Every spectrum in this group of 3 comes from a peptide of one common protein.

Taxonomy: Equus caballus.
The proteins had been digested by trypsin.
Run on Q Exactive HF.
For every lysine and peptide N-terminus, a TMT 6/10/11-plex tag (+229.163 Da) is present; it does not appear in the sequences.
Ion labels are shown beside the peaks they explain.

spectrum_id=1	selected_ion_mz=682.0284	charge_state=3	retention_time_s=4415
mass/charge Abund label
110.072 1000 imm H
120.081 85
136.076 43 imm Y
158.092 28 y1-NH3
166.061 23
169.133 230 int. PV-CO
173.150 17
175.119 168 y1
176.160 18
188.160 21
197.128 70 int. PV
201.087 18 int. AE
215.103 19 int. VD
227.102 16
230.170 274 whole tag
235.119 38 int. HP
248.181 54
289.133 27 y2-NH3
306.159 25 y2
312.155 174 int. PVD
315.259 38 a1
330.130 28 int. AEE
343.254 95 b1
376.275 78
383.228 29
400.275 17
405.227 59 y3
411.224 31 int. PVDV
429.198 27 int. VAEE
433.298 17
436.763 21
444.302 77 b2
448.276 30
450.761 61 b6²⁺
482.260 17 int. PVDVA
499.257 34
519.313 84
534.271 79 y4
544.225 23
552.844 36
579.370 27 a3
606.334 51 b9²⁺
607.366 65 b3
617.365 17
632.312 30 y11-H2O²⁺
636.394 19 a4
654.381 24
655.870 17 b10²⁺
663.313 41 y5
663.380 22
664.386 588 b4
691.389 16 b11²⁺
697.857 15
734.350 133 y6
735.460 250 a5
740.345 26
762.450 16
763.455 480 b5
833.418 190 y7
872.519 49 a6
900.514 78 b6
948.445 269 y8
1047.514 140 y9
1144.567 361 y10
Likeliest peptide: LTYGVHPVDVAEEVMR, 0.99

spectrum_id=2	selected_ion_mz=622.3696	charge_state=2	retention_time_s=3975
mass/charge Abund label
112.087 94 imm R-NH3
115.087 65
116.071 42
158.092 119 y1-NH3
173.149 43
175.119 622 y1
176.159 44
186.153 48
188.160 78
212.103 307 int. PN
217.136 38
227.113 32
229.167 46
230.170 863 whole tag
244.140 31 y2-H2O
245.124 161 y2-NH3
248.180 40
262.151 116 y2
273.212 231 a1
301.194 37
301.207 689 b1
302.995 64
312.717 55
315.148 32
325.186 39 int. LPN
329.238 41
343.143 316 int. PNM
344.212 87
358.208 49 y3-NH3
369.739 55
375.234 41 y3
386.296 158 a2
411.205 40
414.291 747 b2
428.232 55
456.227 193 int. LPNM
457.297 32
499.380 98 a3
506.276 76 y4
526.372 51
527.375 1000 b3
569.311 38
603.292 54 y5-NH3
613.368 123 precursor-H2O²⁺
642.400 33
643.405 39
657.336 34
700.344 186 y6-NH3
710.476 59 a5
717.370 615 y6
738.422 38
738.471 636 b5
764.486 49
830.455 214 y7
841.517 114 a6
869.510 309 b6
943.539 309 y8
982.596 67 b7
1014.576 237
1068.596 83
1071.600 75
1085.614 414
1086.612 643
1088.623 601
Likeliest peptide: ALLPNMISR, 0.99

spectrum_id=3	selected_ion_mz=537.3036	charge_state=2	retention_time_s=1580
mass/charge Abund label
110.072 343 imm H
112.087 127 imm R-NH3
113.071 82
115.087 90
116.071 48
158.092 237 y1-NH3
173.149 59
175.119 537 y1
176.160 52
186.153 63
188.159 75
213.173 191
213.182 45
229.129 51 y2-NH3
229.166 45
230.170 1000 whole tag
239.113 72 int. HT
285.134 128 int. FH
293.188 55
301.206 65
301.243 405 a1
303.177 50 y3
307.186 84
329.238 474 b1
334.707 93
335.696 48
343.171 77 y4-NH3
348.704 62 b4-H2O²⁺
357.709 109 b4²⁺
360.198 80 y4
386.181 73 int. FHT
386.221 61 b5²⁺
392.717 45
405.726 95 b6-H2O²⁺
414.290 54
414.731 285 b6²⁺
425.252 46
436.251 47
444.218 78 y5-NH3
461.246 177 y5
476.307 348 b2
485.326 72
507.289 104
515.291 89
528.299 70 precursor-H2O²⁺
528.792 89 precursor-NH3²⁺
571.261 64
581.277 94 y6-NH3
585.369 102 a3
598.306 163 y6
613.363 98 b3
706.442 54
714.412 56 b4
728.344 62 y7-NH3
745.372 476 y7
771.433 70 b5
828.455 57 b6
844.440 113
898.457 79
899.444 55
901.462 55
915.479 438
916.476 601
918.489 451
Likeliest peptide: VFHTGGAR, 0.99

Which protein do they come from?
Dehydrogenase/reductase SDR family member 7C (DHRS7C, F7AS64).

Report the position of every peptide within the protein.
VFHTGGAR (56-63), ALLPNMISR (161-169), LTYGVHPVDVAEEVMR (249-264).

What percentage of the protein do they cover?
The coverage comes to 33 of 312 residues, or 11%.